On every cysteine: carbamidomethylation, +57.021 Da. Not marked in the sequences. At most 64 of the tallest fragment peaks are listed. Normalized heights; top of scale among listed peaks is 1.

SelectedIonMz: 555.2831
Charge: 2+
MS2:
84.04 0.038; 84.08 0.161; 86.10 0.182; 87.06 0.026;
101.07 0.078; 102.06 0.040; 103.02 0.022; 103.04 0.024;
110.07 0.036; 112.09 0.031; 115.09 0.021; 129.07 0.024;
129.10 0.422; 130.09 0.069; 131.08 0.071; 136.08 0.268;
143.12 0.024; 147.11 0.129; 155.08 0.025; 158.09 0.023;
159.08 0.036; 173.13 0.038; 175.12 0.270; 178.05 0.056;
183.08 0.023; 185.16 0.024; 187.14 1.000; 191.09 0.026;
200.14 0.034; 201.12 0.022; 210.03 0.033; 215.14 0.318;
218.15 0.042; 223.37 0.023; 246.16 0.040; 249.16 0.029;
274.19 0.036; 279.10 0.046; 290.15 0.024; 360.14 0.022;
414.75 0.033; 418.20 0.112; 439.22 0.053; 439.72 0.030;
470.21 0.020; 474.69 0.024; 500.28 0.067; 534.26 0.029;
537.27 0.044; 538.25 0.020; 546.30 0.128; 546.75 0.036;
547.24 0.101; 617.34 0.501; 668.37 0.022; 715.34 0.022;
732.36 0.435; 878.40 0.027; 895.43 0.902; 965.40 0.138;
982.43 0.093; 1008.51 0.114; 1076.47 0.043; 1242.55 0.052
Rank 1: TLYDAKQDR
Confidence: very high
Not ruled out: none found
Modified residues: none
Chemical formula: C47H76N14O17
Theoretical neutral mass: 1108.5513 Da
Mass error: +0.3 ppm
Explained intensity: 68%
Cleavages seen: 8 of 8
Protein: Asparagine synthetase [glutamine-hydrolyzing] 1 (ASN1, P49089)
Termini: one end was not made by the enzyme
Fragment annotation: 175.12 = y1 | 290.15 = y2 | 418.20 = y3 | 546.30 = y4 | 617.34 = y5 | 732.36 = y6 | 895.43 = y7 | 1008.51 = y8 | 215.14 = b2 | 158.09 = y1-NH3 | 715.34 = y6-NH3 | 878.40 = y7-NH3 | 187.14 = a2 | 200.14 = internal AK | 279.10 = internal YD | 84.04 = imm. Q-NH3 | 84.08 = imm. K-NH3 | 86.10 = imm. L/I | 101.07 = imm. Q | 112.09 = imm. R-NH3 | 136.08 = imm. Y

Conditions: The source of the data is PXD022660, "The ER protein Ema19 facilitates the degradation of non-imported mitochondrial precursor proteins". Organisms in this study: Chlamydomonas reinhardtii and Saccharomyces cerevisiae. Sample conditions: material: cell lysate; medium: full medium with 2% glucose; extract: GFP-Trap co-immunoprecipitation, on-bead tryptic digest. Protease for the digest: trypsin. Which instrument? Q Exactive HF. Fragment m/z values are singly charged equivalents where a charge could be assigned, and as recorded otherwise.